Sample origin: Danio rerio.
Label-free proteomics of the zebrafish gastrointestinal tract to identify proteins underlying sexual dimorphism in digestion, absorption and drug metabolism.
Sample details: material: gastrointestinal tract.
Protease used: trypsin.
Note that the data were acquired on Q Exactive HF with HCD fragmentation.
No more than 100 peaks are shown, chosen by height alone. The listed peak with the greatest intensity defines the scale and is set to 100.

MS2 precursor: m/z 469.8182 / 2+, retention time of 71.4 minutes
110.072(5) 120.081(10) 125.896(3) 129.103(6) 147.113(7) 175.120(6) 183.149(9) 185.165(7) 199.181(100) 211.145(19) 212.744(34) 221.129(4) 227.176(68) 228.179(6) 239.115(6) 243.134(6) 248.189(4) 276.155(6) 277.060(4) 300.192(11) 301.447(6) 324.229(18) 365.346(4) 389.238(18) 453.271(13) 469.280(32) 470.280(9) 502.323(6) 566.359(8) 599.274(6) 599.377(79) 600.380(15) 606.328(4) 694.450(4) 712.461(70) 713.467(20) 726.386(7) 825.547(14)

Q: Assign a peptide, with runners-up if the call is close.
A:
1) LLLPLLEK (prob. 99%)

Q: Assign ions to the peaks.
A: 199.181 a2, 599.377 y5, 712.461 y6, 227.176 b2, 713.467 y6 iso1, 211.145 int(LP), 324.229 int(LLP), 389.238 y3, 600.380 y5 iso1, 825.547 y7, 453.271 int(PLLE), 300.192 y5^2, 183.149 int(LP-28), 147.113 y1, 243.134 int(LE), 228.179 b2 iso1, 502.323 y4, 276.155 y2, 129.103 y1-18, 694.450 y6-18

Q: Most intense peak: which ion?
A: m/z 199.181 is assigned as a2, that is, the first 2 residues (LL), charge 1+, minus CO.

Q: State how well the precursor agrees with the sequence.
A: The calculated m/z comes out at 469.8179, for an error of +0.7 ppm.

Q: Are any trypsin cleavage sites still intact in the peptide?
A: No site was missed.

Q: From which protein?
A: E3 SUMO-protein ligase RanBP2 isoform X1 (ranbp2, A0AC58GFB4), residues 358 to 365.